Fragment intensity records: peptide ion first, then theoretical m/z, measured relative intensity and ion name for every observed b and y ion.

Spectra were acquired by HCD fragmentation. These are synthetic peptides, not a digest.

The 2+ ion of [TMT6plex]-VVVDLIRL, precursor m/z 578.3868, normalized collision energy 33
132.102 / 2 = y1
288.203 / 5 = y2
329.239 / 37 = b1
401.287 / 19 = y3
428.307 / 17 = b2
512.839 / 9 = b7++
514.371 / 100 = y4
527.375 / 11 = b3
629.398 / 4 = y5
642.402 / 96 = b4
728.466 / 7 = y6
755.486 / 28 = b5
827.535 / 16 = y7
868.570 / 7 = b6

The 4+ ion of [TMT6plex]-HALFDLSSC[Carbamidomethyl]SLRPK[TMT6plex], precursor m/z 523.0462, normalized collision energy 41
184.118 / 9 = b1++
219.637 / 11 = b2++
248.176 / 33 = y4+++
276.179 / 8 = b3++
315.218 / 1 = y3++
349.713 / 1 = b4++
367.229 / 67 = b1
371.760 / 3 = y4++
376.276 / 24 = y1
407.226 / 17 = b5++
415.276 / 6 = y5++
438.266 / 100 = b2
473.328 / 43 = y2
495.292 / 10 = y6++
538.808 / 27 = y7++
551.350 / 42 = b3
582.324 / 64 = y8++
638.866 / 38 = y9++
696.379 / 32 = y10++
698.419 / 4 = b4
742.514 / 1 = y4
769.914 / 14 = y11++
813.446 / 20 = b5
826.456 / 1 = y12++
829.546 / 2 = y5
1076.608 / 2 = y7
1163.640 / 3 = y8

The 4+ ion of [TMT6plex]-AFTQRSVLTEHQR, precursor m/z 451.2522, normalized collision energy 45
175.119 / 100 = y1
220.622 / 22 = y3++
301.207 / 65 = b1
303.178 / 56 = y2
417.245 / 76 = b5++
440.236 / 52 = y3
448.276 / 42 = b2
452.244 / 10 = y11+++
460.761 / 47 = b6++
510.295 / 20 = b7++
549.323 / 23 = b3
566.837 / 5 = b8++
569.279 / 17 = y4
617.361 / 2 = b9++
670.327 / 14 = y5
677.382 / 16 = b4
783.411 / 5 = y6
814.441 / 4 = b12++
920.515 / 3 = b6
969.511 / 3 = y8

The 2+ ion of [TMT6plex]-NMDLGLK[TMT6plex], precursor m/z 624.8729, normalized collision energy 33
344.213 / 43 = b1
376.276 / 49 = y1
475.254 / 17 = b2
489.360 / 10 = y2
546.381 / 34 = y3
590.281 / 100 = b3
659.465 / 66 = y4
703.365 / 14 = b4
760.386 / 11 = b5
774.492 / 13 = y5
873.470 / 10 = b6
905.533 / 11 = y6

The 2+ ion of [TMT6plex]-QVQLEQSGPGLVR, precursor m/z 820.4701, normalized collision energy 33
175.119 / 52 = y1
274.187 / 6 = y2
358.229 / 100 = b1
457.297 / 46 = b2
541.346 / 12 = y5
585.356 / 50 = b3
598.367 / 13 = y6
698.440 / 25 = b4
813.458 / 42 = y8
827.482 / 42 = b5
942.500 / 25 = y9
955.541 / 25 = b6
1042.573 / 17 = b7
1055.584 / 22 = y10
1099.594 / 20 = b8
1183.643 / 30 = y11
1253.669 / 5 = b10
1282.711 / 41 = y12
1366.753 / 7 = b11

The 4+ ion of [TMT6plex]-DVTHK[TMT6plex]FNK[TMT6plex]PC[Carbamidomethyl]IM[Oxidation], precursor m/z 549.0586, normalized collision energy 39
166.053 / 58 = y1
279.137 / 21 = y2
341.690 / 41 = b4++
345.197 / 78 = b1
347.215 / 58 = b5+++
396.238 / 21 = b6+++
434.252 / 47 = b7+++
439.168 / 6 = y3
444.266 / 36 = b2
520.319 / 30 = b5++
536.221 / 18 = y4
545.313 / 83 = b3
553.338 / 100 = b8+++
585.689 / 4 = b9+++
593.853 / 12 = b6++
639.032 / 17 = b10+++
650.874 / 30 = b7++
682.372 / 9 = b4
756.428 / 3 = y8++

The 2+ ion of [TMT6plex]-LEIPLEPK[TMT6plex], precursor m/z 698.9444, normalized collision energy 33
343.254 / 100 = b1
376.276 / 14 = y1
406.758 / 2 = y5++
463.300 / 2 = y6++
472.297 / 62 = b2
473.328 / 89 = y2
585.381 / 72 = b3
602.371 / 10 = y3
682.434 / 3 = b4
715.455 / 4 = y4
795.518 / 9 = b5
812.508 / 73 = y5
924.560 / 26 = b6
925.592 / 17 = y6
1021.613 / 2 = b7
1054.635 / 57 = y7

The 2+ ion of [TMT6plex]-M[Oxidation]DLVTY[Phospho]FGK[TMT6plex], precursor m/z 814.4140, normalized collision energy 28
376.276 / 31 = y1
377.206 / 34 = b1
433.297 / 31 = y2
492.233 / 100 = b2
580.366 / 27 = y3
605.317 / 50 = b3
704.385 / 61 = b4
823.395 / 25 = y4
924.443 / 68 = y5
1023.511 / 45 = y6
1048.462 / 8 = b6
1136.595 / 62 = y7
1195.531 / 7 = b7
1251.622 / 21 = y8

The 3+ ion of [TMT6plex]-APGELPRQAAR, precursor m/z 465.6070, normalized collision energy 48
175.119 / 81 = y1
246.156 / 7 = y2
301.207 / 100 = b1
317.193 / 12 = y3
349.706 / 11 = y6++
398.260 / 4 = b2
406.248 / 18 = y7++
445.252 / 20 = y4
455.282 / 46 = b3
470.770 / 1 = y8++
475.785 / 7 = b7++
499.281 / 3 = y9++
539.814 / 5 = b8++
547.807 / 19 = y10++
575.333 / 2 = b9++
584.324 / 59 = b4
697.408 / 6 = b5
698.406 / 3 = y6
794.461 / 7 = b6
811.490 / 1 = y7

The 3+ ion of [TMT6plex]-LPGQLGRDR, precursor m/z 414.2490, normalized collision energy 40
175.119 / 64 = y1
252.138 / 2 = y4++
290.146 / 9 = y2
308.680 / 3 = y5++
343.254 / 100 = b1
372.709 / 2 = y6++
401.220 / 5 = y7++
440.307 / 5 = b2
449.746 / 40 = y8++
497.328 / 34 = b3
503.268 / 2 = y4
533.814 / 2 = b8++
616.353 / 2 = y5
625.387 / 11 = b4
744.411 / 2 = y6
801.433 / 3 = y7
898.485 / 3 = y8

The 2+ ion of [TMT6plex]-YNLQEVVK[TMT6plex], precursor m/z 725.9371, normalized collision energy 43
376.276 / 100 = y1
393.234 / 66 = b1
475.344 / 45 = y2
507.276 / 84 = b2
574.413 / 24 = y3
620.361 / 29 = b3
703.455 / 15 = y4
748.419 / 32 = b4
831.514 / 9 = y5
877.462 / 48 = b5
944.598 / 4 = y6
976.530 / 16 = b6
1058.641 / 5 = y7
1075.599 / 5 = b7

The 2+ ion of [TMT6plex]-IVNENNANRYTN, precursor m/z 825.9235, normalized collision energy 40
133.061 / 7 = y1
234.108 / 9 = y2
343.254 / 100 = b1
397.172 / 2 = y3
442.323 / 40 = b2
553.273 / 5 = y4
556.366 / 22 = b3
627.841 / 10 = b9++
667.316 / 3 = y5
685.408 / 17 = b4
709.373 / 1 = b10++
738.353 / 4 = y6
759.897 / 3 = b11++
799.451 / 14 = b5
852.396 / 4 = y7
913.494 / 11 = b6
966.439 / 6 = y8
984.531 / 5 = b7
1095.481 / 3 = y9
1098.574 / 4 = b8
1209.524 / 4 = y10
1308.593 / 5 = y11